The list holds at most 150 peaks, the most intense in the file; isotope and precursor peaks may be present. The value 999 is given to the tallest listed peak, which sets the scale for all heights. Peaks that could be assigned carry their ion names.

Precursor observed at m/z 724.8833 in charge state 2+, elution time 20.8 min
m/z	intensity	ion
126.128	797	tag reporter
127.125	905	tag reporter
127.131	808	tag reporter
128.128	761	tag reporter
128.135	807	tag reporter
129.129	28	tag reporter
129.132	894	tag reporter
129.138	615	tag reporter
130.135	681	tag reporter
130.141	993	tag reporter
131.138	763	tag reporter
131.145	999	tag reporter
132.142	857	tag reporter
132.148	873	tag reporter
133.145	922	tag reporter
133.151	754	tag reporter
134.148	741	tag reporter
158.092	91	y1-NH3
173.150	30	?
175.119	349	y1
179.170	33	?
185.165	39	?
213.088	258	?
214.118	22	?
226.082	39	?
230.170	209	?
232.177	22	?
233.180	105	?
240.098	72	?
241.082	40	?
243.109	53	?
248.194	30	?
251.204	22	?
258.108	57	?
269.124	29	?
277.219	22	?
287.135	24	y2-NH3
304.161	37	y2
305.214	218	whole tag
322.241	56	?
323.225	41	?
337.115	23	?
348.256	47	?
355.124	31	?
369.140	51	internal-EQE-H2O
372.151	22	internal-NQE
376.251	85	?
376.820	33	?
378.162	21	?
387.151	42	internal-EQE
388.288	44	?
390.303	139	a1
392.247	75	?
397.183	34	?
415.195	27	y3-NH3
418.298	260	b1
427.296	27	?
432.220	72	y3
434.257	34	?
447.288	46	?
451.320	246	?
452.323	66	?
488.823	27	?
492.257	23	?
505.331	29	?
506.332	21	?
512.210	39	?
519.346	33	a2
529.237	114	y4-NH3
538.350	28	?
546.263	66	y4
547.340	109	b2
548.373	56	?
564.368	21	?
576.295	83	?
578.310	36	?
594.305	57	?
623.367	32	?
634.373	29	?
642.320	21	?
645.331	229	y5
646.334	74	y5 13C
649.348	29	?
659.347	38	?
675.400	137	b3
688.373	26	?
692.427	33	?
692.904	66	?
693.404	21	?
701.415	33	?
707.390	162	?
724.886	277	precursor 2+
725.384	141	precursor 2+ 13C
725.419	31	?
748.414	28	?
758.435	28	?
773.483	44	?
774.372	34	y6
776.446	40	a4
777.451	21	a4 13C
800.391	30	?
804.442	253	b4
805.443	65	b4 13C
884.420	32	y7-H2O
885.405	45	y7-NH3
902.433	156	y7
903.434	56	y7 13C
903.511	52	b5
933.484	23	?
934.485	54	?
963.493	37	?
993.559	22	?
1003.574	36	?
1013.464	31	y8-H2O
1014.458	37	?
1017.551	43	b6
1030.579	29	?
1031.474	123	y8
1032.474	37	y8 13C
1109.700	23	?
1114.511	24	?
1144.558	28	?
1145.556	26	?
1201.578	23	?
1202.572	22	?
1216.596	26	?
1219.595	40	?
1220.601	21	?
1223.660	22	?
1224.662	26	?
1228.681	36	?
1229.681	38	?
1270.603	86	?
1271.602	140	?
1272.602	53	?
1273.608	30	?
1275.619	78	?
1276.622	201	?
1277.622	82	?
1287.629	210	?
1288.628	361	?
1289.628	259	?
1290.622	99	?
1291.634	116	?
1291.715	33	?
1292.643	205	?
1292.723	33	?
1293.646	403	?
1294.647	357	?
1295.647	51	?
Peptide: (+304.21)-LEQEVNQER [good, 90%]
Modified residues: a TMTpro tag on the N-terminus
Chemical formula: C54[13C]7H102N16[15N]2O22
Monoisotopic mass: 1447.7592 Da
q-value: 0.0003
Precursor neutral mass: 1447.752 Da

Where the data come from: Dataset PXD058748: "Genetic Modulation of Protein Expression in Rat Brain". The biological source of the sample is Rattus norvegicus. Sample conditions: material: whole brain. The peptides come from proteins digested with trypsin. MS instrument: Orbitrap Fusion | fragmentation: HCD.